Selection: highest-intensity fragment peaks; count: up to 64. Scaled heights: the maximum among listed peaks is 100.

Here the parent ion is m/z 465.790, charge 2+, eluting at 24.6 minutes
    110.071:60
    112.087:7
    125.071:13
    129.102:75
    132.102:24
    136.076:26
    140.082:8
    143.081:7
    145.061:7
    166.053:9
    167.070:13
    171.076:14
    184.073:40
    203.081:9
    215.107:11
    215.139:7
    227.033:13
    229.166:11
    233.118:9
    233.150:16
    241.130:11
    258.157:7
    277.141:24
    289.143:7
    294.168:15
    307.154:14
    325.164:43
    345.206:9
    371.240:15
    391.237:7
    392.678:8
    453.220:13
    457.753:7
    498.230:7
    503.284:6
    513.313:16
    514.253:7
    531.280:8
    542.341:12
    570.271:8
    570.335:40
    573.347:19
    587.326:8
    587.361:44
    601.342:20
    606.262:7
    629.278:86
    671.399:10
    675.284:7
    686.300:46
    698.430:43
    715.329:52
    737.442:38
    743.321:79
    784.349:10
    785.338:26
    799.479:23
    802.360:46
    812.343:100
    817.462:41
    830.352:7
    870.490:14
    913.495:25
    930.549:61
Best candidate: TRIAAGKTL
Confidence: 0.90
Theoretical neutral mass: 929.5658 Da
Explained intensity: 15%
Backbone bonds with an ion: 6 of 8
Protein: Telomeric repeat-binding factor 1 (TERF1, P54274)
Position in protein: 130-138
Neutral mass: 929.565 Da
Labelled peaks:
mz,ion
112.087,imm R-NH3
132.102,y1
215.139,y2-H2O
233.150,y2
241.130,b2-NH3
258.157,b2
371.240,b3
391.237,b8-H2O++
513.313,b5
542.341,a6
570.335,b6
698.430,b7
799.479,b8

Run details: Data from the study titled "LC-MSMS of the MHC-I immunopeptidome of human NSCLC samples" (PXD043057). Sample source (organism): Homo sapiens. Experimental condition: material: lung tumor tissue; clinical group: non-small cell lung carcinoma; extract: MHC class I immunoprecipitation (W6/32), eluted peptides. Take into account that no protease digestion was applied to these peptides. The instrument was orbitrap.